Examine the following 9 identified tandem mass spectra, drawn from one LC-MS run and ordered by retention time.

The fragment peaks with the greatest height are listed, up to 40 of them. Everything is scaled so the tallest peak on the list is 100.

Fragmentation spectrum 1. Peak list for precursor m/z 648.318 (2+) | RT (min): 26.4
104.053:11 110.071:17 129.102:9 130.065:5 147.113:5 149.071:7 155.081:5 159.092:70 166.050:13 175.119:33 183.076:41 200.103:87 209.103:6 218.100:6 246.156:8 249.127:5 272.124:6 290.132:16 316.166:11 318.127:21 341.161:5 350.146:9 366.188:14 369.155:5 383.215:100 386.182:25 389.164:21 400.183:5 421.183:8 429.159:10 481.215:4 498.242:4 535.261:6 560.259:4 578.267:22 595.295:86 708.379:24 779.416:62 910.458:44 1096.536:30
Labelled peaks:
y1+	175.119
y2+	246.156
y3+	383.215
y4+	498.242
y5+	595.295
y6+	708.379
y7+	779.416
y8+	910.458
y9+	1096.536
b2+	200.103
b3+	386.182
y3-NH3+	366.188
y4-NH3+	481.215
y5-NH3+	578.267
b2-NH3+	183.076
b3-NH3+	369.155
int(HA)	209.103
int(WM-CO)	290.132
int(WM)	318.127
int(PDH)	350.146
int(WMA)	389.164
int(PDHA)	421.183
M immonium	104.053
H immonium	110.071
W immonium	159.092
Proposed peptide: AQWMAIPDHAR
Reliability: 0.99
Also possible: none in contention
Calculated mass: 1294.6241 Da

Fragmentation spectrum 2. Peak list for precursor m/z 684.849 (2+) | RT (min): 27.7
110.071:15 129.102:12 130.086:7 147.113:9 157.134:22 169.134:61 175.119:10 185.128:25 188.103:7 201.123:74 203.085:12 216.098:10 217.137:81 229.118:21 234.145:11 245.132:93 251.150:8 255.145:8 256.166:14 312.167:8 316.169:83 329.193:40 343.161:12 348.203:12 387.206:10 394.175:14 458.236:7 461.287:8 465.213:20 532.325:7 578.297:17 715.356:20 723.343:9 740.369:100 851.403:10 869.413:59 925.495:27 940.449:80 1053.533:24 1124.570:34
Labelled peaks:
y1+	175.119
y3+	329.193
y4+	458.236
y8+	740.369
y9+	869.413
y10+	940.449
y11+	1053.533
y12+	1124.570
b2+	245.132
b3+	316.169
y2-NH3+	255.145
y3-NH3+	312.167
y8-NH3+	723.343
y9-H2O+	851.403
a2+	217.137
int(AL-CO)	157.134
int(AL)	185.128
int(MA)	203.085
int(ALA)	256.166
int(MALA)	387.206
Proposed peptide: LMALAEGPGAEGPR
Reliability: 0.99
Also possible: none in contention
Calculated mass: 1367.6867 Da

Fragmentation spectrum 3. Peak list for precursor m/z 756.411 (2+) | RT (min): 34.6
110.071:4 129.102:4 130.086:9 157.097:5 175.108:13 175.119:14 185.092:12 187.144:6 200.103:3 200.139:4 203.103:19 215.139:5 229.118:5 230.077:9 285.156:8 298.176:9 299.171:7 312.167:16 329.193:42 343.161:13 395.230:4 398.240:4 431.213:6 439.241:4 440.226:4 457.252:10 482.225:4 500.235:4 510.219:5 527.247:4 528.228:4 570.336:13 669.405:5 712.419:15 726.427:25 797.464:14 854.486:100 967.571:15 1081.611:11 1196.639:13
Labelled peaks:
y1+	175.119
y3+	329.193
y4+	457.252
y5+	570.336
y6+	669.405
y7+	726.427
y8+	797.464
y9+	854.486
y10+	967.571
y11+	1081.611
y12+	1196.639
b2+	203.103
b4+	431.213
y3-NH3+	312.167
y4-H2O+	439.241
y4-NH3+	440.226
b2-H2O+	185.092
b3-H2O+	298.176
b5-H2O+	527.247
b5-NH3+	528.228
a2+	175.108
int(GV-CO)	129.102
int(GV)	157.097
int(TI-CO)	187.144
int(TI)	215.139
int(ID)	229.118
int(DN)	230.077
int(NIG)	285.156
int(IGAG)	299.171
int(IDN)	343.161
int(GVIQ)	398.240
Proposed peptide: TTIDNIGAGVIQPGR
Reliability: 0.99
Also possible: none in contention
Calculated mass: 1510.8104 Da

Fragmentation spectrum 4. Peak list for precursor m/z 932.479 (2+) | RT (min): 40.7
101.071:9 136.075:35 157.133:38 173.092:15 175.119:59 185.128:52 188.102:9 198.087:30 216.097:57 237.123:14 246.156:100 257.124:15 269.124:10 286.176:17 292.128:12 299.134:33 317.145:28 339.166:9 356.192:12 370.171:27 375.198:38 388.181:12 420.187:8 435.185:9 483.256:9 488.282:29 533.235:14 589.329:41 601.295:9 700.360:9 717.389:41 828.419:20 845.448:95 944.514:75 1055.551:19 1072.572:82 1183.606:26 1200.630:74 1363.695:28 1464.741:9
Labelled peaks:
y1+	175.119
y2+	246.156
y3+	375.198
y4+	488.282
y5+	589.329
y6+	717.389
y7+	845.448
y8+	944.514
y9+	1072.572
y10+	1200.630
y11+	1363.695
y12+	1464.741
b2+	185.128
b3+	286.176
y6-NH3+	700.360
y7-NH3+	828.419
y9-NH3+	1055.551
y10-NH3+	1183.606
b5-H2O+	483.256
a2+	157.133
int(AT)	173.092
int(TN-CO)	188.102
int(TN-H2O)	198.087
int(TN)	216.097
int(QQ)	257.124
int(YQ)	292.128
int(TNT-H2O)	299.134
int(TNT)	317.145
int(QQV)	356.192
int(ATNT)	388.181
int(YQQ)	420.187
Q immonium	101.071
Y immonium	136.075
Proposed peptide: IATNTYQQVQQTLEAR
Reliability: 0.99
Also possible: none in contention
Calculated mass: 1862.9486 Da

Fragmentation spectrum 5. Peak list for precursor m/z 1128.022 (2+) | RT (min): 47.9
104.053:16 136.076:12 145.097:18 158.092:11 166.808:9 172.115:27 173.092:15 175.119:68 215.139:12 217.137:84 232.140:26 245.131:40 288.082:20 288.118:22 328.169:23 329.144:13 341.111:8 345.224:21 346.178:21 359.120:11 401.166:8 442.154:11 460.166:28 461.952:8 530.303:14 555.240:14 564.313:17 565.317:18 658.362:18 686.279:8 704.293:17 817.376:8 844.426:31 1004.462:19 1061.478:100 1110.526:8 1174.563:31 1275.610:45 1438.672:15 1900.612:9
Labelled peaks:
y1+	175.119
y2+	232.140
y3+	345.224
y5+	530.303
y6+	658.362
y8+	844.426
y9+	1004.462
y10+	1061.478
y11+	1174.563
y12+	1275.610
y13+	1438.672
b2+	245.131
b3+	346.178
b7+	704.293
b8+	817.376
y1-NH3+	158.092
b3-H2O+	328.169
b7-H2O+	686.279
a2+	217.137
int(TA-CO)	145.097
int(TA)	173.092
int(LT)	215.139
int(DGD)	288.082
int(TAD)	288.118
int(ADGD)	359.120
int(DGDL)	401.166
M immonium	104.053
Y immonium	136.076
Proposed peptide: MLTADGDLYTLGC[+57.0215]GEQGQLGR
Reliability: 0.99
Also possible: none in contention
Calculated mass: 2254.0358 Da

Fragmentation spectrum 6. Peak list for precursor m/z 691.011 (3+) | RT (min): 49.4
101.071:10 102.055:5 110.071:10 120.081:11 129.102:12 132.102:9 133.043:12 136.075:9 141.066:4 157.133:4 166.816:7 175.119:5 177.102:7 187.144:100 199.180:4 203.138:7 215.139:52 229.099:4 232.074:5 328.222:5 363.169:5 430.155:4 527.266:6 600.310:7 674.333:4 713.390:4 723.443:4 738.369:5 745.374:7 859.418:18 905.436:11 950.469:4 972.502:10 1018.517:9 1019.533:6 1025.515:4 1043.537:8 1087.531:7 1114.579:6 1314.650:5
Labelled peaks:
y1+	175.119
y4+	527.266
y5+	674.333
y6+	745.374
y7+	859.418
y8+	972.502
y9+	1043.537
y10+	1114.579
y12+	1314.650
b2+	215.139
b3+	328.222
b17++	905.436
y9-H2O+	1025.515
a2+	187.144
int(N[+0.9840]GEQ)	430.155
Q immonium	101.071
E immonium	102.055
H immonium	110.071
F immonium	120.081
Proposed peptide: TLLN[+0.9840]GEQAEAAINAFHQSR
Reliability: 0.85
Also possible: TLLNGEQ[+0.9840]AEAAINAFHQSR (0.10)
Calculated mass: 2070.0130 Da

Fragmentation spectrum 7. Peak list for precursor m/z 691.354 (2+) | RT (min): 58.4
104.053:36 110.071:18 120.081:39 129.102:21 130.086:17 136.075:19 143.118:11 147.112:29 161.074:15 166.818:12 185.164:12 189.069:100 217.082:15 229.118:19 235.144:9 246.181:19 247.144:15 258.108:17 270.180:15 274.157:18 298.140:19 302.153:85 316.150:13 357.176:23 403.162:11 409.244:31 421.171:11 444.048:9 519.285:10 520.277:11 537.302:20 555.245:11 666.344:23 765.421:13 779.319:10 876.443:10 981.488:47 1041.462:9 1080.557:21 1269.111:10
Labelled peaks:
y1+	147.112
y2+	246.181
y3+	409.244
y4+	537.302
y5+	666.344
y8+	981.488
y9+	1080.557
b2+	189.069
b3+	302.153
y1-H2O+	129.102
y1-NH3+	130.086
y4-NH3+	520.277
y7-H2O+	876.443
a2+	161.074
a3+	274.157
int(SE)	217.082
int(EV)	229.118
int(EQ)	258.108
int(GIV)	270.180
int(VSE-H2O)	298.140
int(VSE)	316.150
int(VEQ)	357.176
int(EQY-H2O)	403.162
int(EQY)	421.171
M immonium	104.053
Y immonium	136.075
Proposed peptide: MGIVSEVEQYVK
Reliability: 0.99
Also possible: none in contention
Calculated mass: 1380.6959 Da

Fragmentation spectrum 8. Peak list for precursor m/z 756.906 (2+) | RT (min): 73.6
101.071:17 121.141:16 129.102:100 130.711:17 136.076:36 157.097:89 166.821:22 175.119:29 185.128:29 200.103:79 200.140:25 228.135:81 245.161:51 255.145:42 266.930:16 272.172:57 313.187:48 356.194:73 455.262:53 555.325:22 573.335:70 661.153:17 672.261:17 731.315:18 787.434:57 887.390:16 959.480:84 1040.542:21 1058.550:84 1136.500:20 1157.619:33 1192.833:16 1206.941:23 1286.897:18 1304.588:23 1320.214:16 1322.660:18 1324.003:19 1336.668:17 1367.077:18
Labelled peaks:
y1+	175.119
y2+	272.172
y5+	573.335
y7+	787.434
y9+	959.480
y10+	1058.550
y11+	1157.619
b1+	157.097
b2+	228.135
b3+	356.194
b4+	455.262
y2-NH3+	255.145
y5-H2O+	555.325
y10-H2O+	1040.542
a1+	129.102
a2+	200.140
int(AQ)	200.103
Q immonium	101.071
Proposed peptide: [+43.0058]-LAQVVGDVDTSLPR
Reliability: 0.99
Also possible: none in contention
Calculated mass: 1511.7944 Da

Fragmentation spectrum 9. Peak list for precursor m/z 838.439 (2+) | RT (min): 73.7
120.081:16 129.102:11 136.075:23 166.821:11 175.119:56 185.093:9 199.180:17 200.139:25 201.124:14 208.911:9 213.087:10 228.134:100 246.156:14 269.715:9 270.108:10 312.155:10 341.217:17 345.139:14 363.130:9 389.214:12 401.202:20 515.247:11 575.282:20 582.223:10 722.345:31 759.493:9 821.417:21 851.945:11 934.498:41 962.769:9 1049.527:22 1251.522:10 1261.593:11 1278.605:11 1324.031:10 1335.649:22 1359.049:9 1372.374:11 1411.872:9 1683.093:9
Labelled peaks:
y1+	175.119
y3+	389.214
y5+	575.282
y6+	722.345
y7+	821.417
y8+	934.498
y9+	1049.527
y12+	1335.649
b2+	228.134
b3+	341.217
y11-NH3+	1261.593
a2+	200.139
int(TQD)	345.139
F immonium	120.081
Proposed peptide: [+43.0058]-AIIGTQDIVFGEVDR
Reliability: 0.99
Also possible: none in contention
Calculated mass: 1674.8577 Da

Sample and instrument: Biological source: Homo sapiens. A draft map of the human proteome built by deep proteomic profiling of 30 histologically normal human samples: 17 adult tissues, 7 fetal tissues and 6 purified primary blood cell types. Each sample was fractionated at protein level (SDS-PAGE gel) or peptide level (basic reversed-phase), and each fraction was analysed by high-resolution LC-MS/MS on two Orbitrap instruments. The sample: clinical group: histologically normal; time: adult; material: monocytes; extract: basic reversed-phase peptide fractionation; method: basic reversed-phase fractionation, LTQ Orbitrap Velos; fraction: 11. The fragmentation method was HCD.